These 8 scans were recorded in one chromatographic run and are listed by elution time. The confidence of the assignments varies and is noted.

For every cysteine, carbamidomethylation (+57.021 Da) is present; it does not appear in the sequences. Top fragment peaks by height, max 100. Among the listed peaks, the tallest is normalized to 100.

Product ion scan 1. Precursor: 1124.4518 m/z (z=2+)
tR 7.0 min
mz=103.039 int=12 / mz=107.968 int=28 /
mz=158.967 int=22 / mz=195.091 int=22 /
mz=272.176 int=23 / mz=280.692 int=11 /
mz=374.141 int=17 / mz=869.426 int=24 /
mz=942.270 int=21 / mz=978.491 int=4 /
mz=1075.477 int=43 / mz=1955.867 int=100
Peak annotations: y2 at 272.18 | b2 at 195.09 | y9-H3PO4 at 869.43
Top hit: GHPSAGAEEEGGSDGS(+79.97)AAEAEPR, 0.50 / GHPSAGAEEEGGS(+79.97)DGSAAEAEPR, 0.05 / something unlisted, 0.45
Positional isomers that this scan does not fully resolve.

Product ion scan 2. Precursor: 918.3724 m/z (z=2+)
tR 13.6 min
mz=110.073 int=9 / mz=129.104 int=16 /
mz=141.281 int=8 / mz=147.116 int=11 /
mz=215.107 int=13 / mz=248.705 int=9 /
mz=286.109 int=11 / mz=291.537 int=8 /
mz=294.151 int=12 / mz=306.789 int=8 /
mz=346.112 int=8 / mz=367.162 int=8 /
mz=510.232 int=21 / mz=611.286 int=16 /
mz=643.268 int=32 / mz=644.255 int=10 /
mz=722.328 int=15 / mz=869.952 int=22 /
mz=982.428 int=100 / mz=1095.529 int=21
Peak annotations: y2 at 294.15 | y4 at 510.23 | y8 at 982.43 | b2 at 215.11 | y1-H2O at 129.10 | b6-H3PO4 at 643.27
Top hit: VDS(+79.97)TEEINEQTSEM(+15.99)K, 0.50 / VDST(+79.97)EEINEQTSEM(+15.99)K, 0.30 / something unlisted, 0.20
Positional isomers that this scan does not fully resolve.

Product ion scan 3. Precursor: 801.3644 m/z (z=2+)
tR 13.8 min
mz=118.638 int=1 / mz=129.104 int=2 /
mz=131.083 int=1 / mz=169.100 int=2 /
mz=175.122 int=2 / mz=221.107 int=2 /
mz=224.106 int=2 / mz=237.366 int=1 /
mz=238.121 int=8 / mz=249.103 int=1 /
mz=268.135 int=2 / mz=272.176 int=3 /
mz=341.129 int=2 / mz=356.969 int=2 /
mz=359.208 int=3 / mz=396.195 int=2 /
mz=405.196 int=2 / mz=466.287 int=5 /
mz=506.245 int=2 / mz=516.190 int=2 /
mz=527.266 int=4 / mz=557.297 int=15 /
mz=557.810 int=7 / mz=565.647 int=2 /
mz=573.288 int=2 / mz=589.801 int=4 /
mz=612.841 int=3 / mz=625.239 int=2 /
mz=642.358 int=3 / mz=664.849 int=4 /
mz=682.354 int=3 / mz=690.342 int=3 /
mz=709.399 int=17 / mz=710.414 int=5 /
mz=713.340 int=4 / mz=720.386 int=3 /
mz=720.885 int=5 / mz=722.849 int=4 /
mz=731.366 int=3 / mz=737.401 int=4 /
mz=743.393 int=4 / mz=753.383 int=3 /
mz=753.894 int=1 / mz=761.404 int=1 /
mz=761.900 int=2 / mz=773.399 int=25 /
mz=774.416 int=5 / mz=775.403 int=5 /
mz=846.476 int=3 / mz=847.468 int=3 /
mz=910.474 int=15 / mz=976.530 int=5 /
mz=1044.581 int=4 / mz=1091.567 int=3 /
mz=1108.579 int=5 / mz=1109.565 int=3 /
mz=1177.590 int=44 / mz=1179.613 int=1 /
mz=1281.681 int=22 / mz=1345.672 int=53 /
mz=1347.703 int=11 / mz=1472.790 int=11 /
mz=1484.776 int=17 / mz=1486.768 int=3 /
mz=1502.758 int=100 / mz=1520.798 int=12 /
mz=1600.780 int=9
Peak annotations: y1 at 175.12 | y2 at 272.18 | y3 at 359.21 | y4 at 506.25 | y7 at 773.40 | y8 at 910.47 | y10 at 1108.58 | y13^2 at 682.35 | y8-CH4SO at 846.48 | y10-CH4SO at 1044.58 | y10-NH3 at 1091.57 | y11-H2O at 1177.59 | y11-NH3^2 at 589.80 | y13-H2O at 1345.67 | b3-H3PO4 at 238.12 | b5-H3PO4 at 396.20 | b8-H3PO4 at 731.37 | b12-H3PO4^2 at 573.29
Top hit: S(+79.97)APASPTHPGLM(+15.99)SPR, 0.90 / SAPAS(+79.97)PTHPGLM(+15.99)SPR, 0.05
Positional isomers that this scan does not fully resolve.
Elemental formula: C64H105N20O24PS; Protein match: Forkhead box protein K1 (Foxk1, P42128); Location: 402-416

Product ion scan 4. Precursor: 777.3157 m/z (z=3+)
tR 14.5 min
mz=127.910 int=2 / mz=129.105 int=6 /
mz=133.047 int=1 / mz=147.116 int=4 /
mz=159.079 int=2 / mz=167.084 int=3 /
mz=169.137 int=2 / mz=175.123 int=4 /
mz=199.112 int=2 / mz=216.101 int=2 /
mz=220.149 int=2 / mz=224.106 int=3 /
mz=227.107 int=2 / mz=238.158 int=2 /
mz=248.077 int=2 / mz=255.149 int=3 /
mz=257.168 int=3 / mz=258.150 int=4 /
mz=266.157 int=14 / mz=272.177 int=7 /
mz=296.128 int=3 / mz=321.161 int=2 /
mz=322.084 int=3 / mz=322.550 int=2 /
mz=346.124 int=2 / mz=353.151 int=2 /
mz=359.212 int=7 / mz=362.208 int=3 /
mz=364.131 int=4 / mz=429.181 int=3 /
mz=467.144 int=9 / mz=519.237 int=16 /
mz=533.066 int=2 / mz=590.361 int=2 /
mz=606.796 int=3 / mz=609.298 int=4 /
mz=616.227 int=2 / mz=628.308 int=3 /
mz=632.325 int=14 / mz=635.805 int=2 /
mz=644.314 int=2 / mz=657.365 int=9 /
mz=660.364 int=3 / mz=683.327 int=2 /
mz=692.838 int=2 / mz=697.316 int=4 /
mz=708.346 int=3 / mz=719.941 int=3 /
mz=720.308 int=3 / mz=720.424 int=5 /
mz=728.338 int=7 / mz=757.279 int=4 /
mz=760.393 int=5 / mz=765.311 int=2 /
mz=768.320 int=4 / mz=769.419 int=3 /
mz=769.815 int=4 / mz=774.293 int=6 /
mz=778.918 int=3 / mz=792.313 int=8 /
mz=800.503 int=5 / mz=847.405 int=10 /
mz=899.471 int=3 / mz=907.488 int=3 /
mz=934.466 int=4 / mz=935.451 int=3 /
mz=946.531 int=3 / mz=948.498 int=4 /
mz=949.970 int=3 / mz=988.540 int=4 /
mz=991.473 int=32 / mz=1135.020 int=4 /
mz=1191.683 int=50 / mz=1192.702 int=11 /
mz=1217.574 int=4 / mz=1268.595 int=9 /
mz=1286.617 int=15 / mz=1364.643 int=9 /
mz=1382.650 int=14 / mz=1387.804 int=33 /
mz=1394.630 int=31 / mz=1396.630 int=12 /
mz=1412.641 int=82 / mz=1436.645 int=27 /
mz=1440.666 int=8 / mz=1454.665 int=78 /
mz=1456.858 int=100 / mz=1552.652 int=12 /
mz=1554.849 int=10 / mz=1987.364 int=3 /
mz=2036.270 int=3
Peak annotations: y1 at 175.12 | y2 at 272.18 | y3 at 359.21 | y4 at 519.24 | y5 at 632.33 | y6 at 760.39 | y7 at 847.41 | y8 at 934.47 | y9 at 991.47 | y11 at 1217.57 | y11^2 at 609.30 | y14^2 at 769.82 | b2 at 159.08 | b3 at 216.10 | b9 at 792.31 | y2-NH3 at 255.15 | y12-H3PO4 at 1286.62 | y14-H3PO4 at 1440.67 | b6-H2O at 429.18 | b9-H2O at 774.29
Top hit: ASGSGSCNAPGS(+79.97)PEGSSQLCSPR, 0.90
Elemental formula: C86H141N30O40PS2; Protein match: Bridging integrator 2 (Bin2, D3Z6Q9); Location: 419-441

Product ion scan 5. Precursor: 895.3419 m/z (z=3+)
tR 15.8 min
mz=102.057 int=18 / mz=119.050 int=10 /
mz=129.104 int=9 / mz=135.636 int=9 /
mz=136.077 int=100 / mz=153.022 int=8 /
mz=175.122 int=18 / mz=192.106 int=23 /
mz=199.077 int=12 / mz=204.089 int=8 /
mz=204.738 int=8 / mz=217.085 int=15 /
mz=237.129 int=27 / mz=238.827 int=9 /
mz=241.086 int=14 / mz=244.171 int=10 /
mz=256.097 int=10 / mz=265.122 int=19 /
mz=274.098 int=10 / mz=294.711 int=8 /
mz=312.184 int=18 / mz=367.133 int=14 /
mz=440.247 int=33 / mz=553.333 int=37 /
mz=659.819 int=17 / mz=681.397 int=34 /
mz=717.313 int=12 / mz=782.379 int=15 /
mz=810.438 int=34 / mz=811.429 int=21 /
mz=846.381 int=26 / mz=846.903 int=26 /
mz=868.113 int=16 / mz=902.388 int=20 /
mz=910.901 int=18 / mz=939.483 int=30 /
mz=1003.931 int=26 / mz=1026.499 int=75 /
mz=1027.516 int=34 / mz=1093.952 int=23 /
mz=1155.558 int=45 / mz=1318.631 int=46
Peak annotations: nothing assigned
Top hit: unknown

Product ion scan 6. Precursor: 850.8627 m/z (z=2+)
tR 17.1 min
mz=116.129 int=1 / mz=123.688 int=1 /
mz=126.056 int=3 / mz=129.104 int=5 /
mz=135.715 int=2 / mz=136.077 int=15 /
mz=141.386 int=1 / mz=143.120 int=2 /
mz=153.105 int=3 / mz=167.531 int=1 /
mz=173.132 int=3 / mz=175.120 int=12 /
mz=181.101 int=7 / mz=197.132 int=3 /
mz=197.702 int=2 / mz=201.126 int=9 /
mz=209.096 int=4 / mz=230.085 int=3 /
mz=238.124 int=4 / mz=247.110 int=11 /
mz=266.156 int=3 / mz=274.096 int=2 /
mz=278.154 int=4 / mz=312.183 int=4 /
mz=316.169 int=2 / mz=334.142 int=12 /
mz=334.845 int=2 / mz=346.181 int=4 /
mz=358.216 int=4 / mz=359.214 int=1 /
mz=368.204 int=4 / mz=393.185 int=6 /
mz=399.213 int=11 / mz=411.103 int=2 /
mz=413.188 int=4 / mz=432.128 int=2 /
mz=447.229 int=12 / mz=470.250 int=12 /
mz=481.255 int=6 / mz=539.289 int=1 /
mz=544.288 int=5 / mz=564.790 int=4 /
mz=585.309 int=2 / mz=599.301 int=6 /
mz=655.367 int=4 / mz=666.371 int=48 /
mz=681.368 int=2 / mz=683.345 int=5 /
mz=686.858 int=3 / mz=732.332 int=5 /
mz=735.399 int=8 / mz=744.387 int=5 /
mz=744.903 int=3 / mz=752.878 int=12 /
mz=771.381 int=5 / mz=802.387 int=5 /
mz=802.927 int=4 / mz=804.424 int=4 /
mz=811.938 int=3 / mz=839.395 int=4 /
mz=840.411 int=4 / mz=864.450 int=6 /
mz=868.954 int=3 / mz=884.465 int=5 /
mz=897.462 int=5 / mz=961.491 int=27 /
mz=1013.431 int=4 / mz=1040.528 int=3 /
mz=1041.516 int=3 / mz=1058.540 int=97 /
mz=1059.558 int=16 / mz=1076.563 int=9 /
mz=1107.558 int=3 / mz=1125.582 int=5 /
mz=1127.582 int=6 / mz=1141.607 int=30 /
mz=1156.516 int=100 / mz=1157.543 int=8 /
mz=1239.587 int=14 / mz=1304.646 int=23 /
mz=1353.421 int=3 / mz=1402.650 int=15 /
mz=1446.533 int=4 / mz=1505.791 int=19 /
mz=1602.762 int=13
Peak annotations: y1 at 175.12 | y2 at 312.18 | y3 at 399.21 | y4 at 470.25 | y6 at 666.37 | y10 at 1156.52 | b2 at 201.13 | y7-H3PO4 at 735.40 | y7-H3PO4^2 at 368.20 | y8-H3PO4 at 864.45 | y9-H3PO4 at 961.49 | y9-H3PO4^2 at 481.26 | y10-H3PO4 at 1058.54 | y12-H3PO4 at 1402.65 | b3-H2O at 346.18 | b4-H3PO4 at 447.23 | b5-H3PO4 at 544.29 | a2 at 173.13 | int PV at 197.13 | Y immonium at 136.08
Top hit: ISYT(+79.97)PPES(+79.97)PVASHR, 0.90 / IS(+79.97)YTPPES(+79.97)PVASHR, 0.10
Positional isomers that this scan does not fully resolve.
Elemental formula: C68H107N19O28P2; Protein match: Transcription factor ETV6 (Etv6, P97360); Location: 15-28

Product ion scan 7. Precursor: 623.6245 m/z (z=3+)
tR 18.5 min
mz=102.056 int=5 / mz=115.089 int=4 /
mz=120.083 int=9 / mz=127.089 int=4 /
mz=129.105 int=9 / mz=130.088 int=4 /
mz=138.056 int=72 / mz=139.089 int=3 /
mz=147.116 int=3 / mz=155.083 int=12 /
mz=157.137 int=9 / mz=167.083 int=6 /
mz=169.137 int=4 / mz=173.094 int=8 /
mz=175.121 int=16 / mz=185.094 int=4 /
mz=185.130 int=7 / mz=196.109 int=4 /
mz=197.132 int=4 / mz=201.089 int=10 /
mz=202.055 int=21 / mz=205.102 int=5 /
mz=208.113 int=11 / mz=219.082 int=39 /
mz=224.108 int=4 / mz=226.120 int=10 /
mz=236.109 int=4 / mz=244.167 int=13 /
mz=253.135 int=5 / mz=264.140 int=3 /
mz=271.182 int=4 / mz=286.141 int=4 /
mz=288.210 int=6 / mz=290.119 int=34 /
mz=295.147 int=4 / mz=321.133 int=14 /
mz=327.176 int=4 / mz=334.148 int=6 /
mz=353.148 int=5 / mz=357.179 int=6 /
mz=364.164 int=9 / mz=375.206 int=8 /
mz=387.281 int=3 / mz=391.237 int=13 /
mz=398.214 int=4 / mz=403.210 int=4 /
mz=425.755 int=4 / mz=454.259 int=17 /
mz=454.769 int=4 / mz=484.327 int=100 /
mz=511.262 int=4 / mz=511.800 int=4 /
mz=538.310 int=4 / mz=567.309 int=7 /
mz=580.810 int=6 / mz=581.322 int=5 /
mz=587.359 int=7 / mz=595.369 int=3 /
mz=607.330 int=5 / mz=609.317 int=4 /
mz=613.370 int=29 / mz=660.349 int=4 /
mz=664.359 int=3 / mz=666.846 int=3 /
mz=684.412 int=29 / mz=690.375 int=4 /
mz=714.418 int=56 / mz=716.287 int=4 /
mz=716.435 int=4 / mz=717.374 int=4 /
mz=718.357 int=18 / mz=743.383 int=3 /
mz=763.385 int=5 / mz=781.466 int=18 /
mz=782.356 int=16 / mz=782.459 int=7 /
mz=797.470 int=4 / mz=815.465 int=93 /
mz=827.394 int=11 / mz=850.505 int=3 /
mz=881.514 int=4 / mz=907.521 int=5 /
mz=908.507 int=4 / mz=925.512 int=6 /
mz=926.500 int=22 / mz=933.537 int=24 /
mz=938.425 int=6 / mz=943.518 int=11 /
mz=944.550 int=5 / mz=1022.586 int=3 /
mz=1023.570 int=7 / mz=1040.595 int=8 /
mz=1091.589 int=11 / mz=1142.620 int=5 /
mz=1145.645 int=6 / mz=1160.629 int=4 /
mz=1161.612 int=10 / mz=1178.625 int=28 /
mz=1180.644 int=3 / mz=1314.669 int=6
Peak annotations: y1 at 175.12 | y4 at 484.33 | y5 at 613.37 | y6 at 714.42 | y7 at 815.47 | y8 at 943.52 | b2 at 219.08 | b3 at 290.12 | y8-H2O at 925.51 | y8-NH3 at 926.50 | b2-CH4SO at 155.08 | b3-CH4SO at 226.12 | int LGD at 286.14 | int ALGD at 357.18 | E immonium at 102.06
Top hit: AM(+15.99)ALGDSS(+79.97)PQTTEPVLR, 0.55 / AM(+15.99)ALGDS(+79.97)SPQTTEPVLR, 0.45
Positional isomers that this scan does not fully resolve.
Protein match: Z-DNA-binding protein 1 (Zbp1, Q9QY24); Location: 377-393

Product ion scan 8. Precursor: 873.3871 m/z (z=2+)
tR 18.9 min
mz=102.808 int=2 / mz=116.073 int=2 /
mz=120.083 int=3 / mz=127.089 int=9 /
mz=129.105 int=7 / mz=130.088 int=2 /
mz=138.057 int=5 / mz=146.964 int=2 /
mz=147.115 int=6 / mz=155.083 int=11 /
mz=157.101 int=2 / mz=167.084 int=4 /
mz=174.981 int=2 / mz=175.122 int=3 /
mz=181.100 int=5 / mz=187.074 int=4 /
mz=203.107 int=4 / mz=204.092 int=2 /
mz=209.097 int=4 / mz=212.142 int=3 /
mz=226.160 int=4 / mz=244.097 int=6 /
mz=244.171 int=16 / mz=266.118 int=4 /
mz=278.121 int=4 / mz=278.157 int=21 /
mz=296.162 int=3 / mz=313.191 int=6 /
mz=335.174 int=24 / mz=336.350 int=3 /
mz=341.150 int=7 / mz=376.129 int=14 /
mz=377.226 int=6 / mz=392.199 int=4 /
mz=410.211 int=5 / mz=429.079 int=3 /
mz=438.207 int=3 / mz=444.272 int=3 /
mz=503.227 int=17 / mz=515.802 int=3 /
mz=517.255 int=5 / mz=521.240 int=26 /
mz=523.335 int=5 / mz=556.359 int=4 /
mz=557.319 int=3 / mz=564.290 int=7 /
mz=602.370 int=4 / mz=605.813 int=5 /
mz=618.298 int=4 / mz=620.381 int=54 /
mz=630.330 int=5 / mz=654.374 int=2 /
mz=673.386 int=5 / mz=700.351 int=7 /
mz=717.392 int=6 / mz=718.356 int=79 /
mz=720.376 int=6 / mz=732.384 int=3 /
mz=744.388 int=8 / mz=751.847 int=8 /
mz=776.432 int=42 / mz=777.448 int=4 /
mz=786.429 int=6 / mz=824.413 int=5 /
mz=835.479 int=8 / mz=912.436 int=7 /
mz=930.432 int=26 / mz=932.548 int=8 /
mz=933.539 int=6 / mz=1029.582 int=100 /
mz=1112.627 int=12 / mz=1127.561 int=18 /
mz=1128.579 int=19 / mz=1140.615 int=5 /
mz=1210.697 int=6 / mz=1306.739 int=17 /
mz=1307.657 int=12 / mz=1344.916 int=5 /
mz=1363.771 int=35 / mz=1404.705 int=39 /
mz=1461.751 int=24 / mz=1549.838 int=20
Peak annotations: y1 at 147.12 | y2 at 244.17 | y6 at 718.36 | y10 at 1127.56 | y10^2 at 564.29 | y13^2 at 751.85 | b2 at 187.07 | b3 at 244.10 | b4 at 341.15 | b5 at 438.21 | y1-H2O at 129.11 | y1-NH3 at 130.09 | y2-H2O at 226.16 | y3-H3PO4 at 313.19 | y5-H3PO4 at 523.34 | y6-H3PO4 at 620.38 | y6-H2O at 700.35 | y8-H3PO4 at 835.48 | y10-H3PO4 at 1029.58 | y11-H3PO4^2 at 605.81 | y12-H3PO4 at 1307.66 | y13-H3PO4 at 1404.71 | y14-H3PO4 at 1461.75 | b6-H3PO4 at 521.24 | b7-H3PO4 at 618.30 | b10-H3PO4 at 930.43 | a5 at 410.21 | p-H3PO4^2 at 824.41 | int GP-CO at 127.09 | int GP at 155.08 | int PPT(+79.97) at 376.13
Top hit: GEGPPT(+79.97)PPSQPPLS(+79.97)PK, 0.99
Elemental formula: C71H114N18O29P2; Protein match: Phosphatidylinositol 3,4,5-trisphosphate 5-phosphatase 1 (Inpp5d, Q9ES52); Location: 959-974

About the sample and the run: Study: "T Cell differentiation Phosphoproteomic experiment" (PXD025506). Taxon: Mus musculus. The study asks how T cell receptor, TGF-beta receptor and IL-6 receptor signals combine to shape early kinase signalling during regulatory T cell versus Th17 induction. D10.G4.1 mouse CD4+ T cells were left unactivated or stimulated for 10 min with combinations of CD3/CD28 beads, TGF-beta1 and IL-6 (four biological replicates), and phosphopeptides were quantified label-free. Recorded for this sample: strain: D10.G4.1 T cell line; material: CD4+ T cells; time: 10 min; medium: RPMI 1640 with 10% fetal bovine serum and IL-2; extract: Fe-NTA phosphopeptide enrichment of tryptic digest. Proteins were subjected to digestion with trypsin. Instrument | Q Exactive HF.